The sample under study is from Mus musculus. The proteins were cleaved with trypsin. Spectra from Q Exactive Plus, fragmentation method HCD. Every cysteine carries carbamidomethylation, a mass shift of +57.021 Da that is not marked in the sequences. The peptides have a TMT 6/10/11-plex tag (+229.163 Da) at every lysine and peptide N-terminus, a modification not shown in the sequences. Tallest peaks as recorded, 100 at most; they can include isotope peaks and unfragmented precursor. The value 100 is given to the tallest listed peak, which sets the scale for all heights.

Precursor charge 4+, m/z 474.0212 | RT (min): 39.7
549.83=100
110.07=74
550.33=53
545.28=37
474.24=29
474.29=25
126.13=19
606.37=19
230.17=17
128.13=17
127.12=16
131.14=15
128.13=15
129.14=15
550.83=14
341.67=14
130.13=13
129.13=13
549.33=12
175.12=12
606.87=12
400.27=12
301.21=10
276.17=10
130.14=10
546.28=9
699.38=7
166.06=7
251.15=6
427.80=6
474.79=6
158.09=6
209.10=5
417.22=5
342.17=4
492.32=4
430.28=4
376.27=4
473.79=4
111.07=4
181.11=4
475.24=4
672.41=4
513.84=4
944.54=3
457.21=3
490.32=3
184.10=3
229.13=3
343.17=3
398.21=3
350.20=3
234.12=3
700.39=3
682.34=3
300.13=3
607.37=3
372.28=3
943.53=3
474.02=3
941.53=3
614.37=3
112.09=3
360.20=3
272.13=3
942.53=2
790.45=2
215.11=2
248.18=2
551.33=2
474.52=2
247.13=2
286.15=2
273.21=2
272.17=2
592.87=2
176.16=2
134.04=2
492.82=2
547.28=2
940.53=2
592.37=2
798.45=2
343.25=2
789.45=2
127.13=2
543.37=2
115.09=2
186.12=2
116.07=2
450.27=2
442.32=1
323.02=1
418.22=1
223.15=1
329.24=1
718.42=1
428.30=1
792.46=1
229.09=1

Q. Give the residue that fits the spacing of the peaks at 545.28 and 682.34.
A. They sit 137.06 apart, and that matches histidine (H) (residue mass 137.06).

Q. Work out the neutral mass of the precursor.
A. 1892.056 Da, the result of (m/z minus 1.00728) times 4.

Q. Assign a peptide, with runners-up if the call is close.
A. {"AVPKEDIHAGGGGAR": "firm"}

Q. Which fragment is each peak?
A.
H immonium 110.07
H immonium isotope 111.07
R-NH3 immonium 112.09
reporter 126.13
reporter 127.12
reporter 127.13
reporter 128.13
reporter 128.13
reporter 129.13
reporter 129.14
reporter 130.13
reporter 130.14
reporter 131.14
y(1)-NH3 158.09
y(1) 175.12
HA-CO internal 181.11
HA internal 209.10
IH-CO internal 223.15
GGGG internal 229.09
y(2)-NH3 229.13
cleaved tag 230.17
IH internal 251.15
a(1) 273.21
y(3)-NH3 286.15
b(1) 301.21
y(8)(2+) 341.67
y(8)(2+) isotope 342.17
y(4)-NH3 343.17
y(4) 360.20
a(2) 372.28
y(9)(2+) 398.21
b(2) 400.27
y(5) 417.22
y(5) isotope 418.22
b(4)(2+) 427.80
b(4)(2+) isotope 428.30
b(8)(3+) 450.27
y(6)-NH3 457.21
prec(4+) 474.02
b(5)(2+) 492.32
b(5)(2+) isotope 492.82
y(7) 545.28
y(7) isotope 546.28
y(7) 2nd isotope 547.28
b(6)(2+) 549.83
b(6)(2+) isotope 550.33
b(6)(2+) 2nd isotope 550.83
b(6)(2+) 3rd isotope 551.33
b(7)(2+) 606.37
b(7)(2+) isotope 606.87
b(7)(2+) 2nd isotope 607.37
y(8) 682.34
PKED internal 699.38
PKED internal isotope 700.39